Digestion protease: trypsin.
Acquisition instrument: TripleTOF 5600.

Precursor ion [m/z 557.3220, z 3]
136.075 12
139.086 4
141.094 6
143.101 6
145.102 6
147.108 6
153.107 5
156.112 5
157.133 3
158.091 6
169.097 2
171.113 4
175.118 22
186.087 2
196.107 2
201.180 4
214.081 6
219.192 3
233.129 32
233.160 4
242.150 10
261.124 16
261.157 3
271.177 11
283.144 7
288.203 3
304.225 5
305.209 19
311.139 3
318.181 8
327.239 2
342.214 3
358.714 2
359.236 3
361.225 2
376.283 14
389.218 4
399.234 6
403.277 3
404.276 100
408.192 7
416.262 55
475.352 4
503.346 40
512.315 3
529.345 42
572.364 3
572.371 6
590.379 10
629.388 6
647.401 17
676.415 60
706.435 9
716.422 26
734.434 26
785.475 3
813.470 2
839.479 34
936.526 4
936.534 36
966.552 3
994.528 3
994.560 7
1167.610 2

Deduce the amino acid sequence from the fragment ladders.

For precursor m/z 557.3220 and charge 3+: neutral mass 1668.944 Da.

y series read C-terminus first; origin at water plus a proton (19.018):
y1 175.118: +156.100 = R
y2 288.203: +113.085 = L/I
y3 359.236: +71.033 = A
y4 416.262: +57.026 = G
y5 529.345: +113.083 = L/I
y6 676.415: +147.070 = F
y7 839.479: +163.064 = Y
y8 936.534: +97.055 = P
y? 1167.610: +231.076 = a gap that fits A + C(+57.02) (order open)
Delta mass, final y ion to intact peptide (MH+): 502.34 = maybe V + V, after taking off the terminal +304.21

b series | from N-terminus | start H+ (1.007):
b1 404.276: +403.269 = V with the terminal +304.21
b2 503.346: +99.070 = V
b3 590.379: +87.033 = S
b4 647.401: +57.022 = G
b5 734.434: +87.033 = S
b7 994.560: +260.126 = a gap that fits L/I + M(+15.99), or P + Y (order open)

Matched peptide: (itraq8)-VVSGSPYFLGAIR. Calculated mass: 1668.951 Da. The masses do not tell L from I, so that choice is not read from the ladders.

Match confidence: 99%
Matched peaks:
imm Y: 136.075
y1-NH3: 158.091
internal LG: 171.113
y1: 175.118
internal PY-CO: 233.129
internal LGA: 242.150
internal PY: 261.124
internal FL: 261.157
y2-NH3: 271.177
internal YF-CO: 283.144
y2: 288.203
cleaved tag: 305.209
internal YF: 311.139
internal FLG: 318.181
y3-NH3: 342.214
y3: 359.236
a1: 376.283
internal FLGA: 389.218
y4-NH3: 399.234
b1: 404.276
internal PYF: 408.192
y4: 416.262
a2: 475.352
b2: 503.346
y5-NH3: 512.315
y5: 529.345
b3-H2O: 572.371
b3: 590.379
b4-H2O: 629.388
b4: 647.401
y6: 676.415
a5: 706.435
b5-H2O: 716.422
b5: 734.434
b6-H2O: 813.470
y7: 839.479
y8: 936.534
a7: 966.552
b7: 994.560
y11: 1167.610